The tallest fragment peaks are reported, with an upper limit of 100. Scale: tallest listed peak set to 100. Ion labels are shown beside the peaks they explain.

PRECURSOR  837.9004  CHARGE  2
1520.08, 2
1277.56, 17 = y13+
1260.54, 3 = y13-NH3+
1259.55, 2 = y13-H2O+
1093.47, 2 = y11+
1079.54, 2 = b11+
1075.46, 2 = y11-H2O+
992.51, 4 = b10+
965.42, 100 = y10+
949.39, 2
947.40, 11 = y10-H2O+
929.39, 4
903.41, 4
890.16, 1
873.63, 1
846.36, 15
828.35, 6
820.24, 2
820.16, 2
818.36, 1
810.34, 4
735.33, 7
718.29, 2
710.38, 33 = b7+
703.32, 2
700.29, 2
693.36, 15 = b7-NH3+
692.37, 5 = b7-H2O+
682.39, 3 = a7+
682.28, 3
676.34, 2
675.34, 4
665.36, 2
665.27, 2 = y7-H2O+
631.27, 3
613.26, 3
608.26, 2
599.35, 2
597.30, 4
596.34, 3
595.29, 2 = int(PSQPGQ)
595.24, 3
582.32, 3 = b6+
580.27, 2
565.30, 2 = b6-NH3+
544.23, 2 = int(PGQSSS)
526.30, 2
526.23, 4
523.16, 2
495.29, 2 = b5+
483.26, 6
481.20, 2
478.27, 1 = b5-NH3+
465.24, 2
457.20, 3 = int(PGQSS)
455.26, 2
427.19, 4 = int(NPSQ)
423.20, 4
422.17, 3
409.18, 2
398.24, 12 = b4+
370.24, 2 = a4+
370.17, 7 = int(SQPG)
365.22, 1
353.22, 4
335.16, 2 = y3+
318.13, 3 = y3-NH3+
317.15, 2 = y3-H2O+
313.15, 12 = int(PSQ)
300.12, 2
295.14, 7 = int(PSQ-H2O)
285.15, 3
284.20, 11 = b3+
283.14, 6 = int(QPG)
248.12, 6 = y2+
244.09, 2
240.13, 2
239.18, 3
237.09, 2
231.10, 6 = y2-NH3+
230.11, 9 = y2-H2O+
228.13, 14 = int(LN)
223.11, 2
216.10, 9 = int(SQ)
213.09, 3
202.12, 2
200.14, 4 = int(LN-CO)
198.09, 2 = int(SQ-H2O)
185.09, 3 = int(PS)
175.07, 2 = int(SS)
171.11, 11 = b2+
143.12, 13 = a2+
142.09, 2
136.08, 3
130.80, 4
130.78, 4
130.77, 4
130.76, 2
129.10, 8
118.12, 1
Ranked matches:
* GILNPSQPGQSSSSSQT	0.99
PTMs: none
Elemental formula: C67H111N21O29
Mass error: +0.4 ppm
Matched intensity: 68%
Source protein: Corneodesmosin (CDSN, Q15517)
Species: Homo sapiens
Observed mass: 1673.786 Da

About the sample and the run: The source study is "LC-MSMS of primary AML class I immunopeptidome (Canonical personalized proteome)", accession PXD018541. This sample is of Homo sapiens origin. The sample: material: leukemic blasts; clinical group: acute myeloid leukemia; extract: MHC class I peptides. Digestion enzyme: none used. Measurements were performed with Q Exactive HF as the instrument.